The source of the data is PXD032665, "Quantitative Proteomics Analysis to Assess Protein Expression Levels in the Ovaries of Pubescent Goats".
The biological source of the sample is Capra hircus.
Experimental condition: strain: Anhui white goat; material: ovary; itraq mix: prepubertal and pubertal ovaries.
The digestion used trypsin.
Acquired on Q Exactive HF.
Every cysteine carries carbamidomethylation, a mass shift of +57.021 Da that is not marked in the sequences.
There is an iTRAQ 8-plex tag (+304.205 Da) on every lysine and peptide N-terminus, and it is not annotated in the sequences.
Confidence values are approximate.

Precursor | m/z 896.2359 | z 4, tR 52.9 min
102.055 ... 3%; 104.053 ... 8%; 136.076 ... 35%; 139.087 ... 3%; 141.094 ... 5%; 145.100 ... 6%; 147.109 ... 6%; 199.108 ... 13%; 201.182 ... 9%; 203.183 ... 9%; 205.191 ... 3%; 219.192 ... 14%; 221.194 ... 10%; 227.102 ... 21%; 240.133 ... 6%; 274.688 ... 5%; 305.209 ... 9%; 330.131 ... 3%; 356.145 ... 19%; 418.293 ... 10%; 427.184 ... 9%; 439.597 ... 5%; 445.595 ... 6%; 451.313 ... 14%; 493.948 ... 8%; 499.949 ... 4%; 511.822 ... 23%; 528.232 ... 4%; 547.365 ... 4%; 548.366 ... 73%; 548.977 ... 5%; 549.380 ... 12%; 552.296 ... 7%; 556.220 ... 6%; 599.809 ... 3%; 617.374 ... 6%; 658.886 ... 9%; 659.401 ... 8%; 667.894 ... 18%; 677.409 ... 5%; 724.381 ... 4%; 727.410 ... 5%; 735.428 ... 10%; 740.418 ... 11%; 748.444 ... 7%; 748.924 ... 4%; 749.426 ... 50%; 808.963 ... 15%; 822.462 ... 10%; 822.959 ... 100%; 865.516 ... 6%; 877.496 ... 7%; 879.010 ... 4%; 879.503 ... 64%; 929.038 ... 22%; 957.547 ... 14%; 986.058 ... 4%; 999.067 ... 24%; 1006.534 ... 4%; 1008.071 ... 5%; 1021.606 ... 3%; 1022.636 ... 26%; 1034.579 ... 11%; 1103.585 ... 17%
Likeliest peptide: LGKDPNTYFIVGTAMVYPEEAEPK, probability 99%
Formula: C143[13C]21H257N36[15N]3O47S
Mass error: -3.1 ppm
Annotation: immonium E = 102.055; immonium M = 104.053; immonium Y = 136.076; int PE-28 = 199.108; int PE = 227.102; y2(2+) = 274.688; cleaved tag = 305.209; int EEA = 330.131; int PEE = 356.145; b1 = 418.293; y1 = 451.313; b4(2+) = 511.822; y2 = 548.366; y7(2+) = 552.296; int PEEAE = 556.220; b6(2+) = 617.374; b7-18(2+) = 658.886; y3-18 = 659.401; b7(2+) = 667.894; y3 = 677.409; b8-18(2+) = 740.418; y4 = 748.444; b8(2+) = 749.426; b9(2+) = 822.959; y5 = 877.496; b10(2+) = 879.503; b11(2+) = 929.038; b12(2+) = 957.547; b13-18(2+) = 999.067; y6 = 1006.534; b13(2+) = 1008.071; b4 = 1022.636; b14-18(2+) = 1034.579; y7 = 1103.585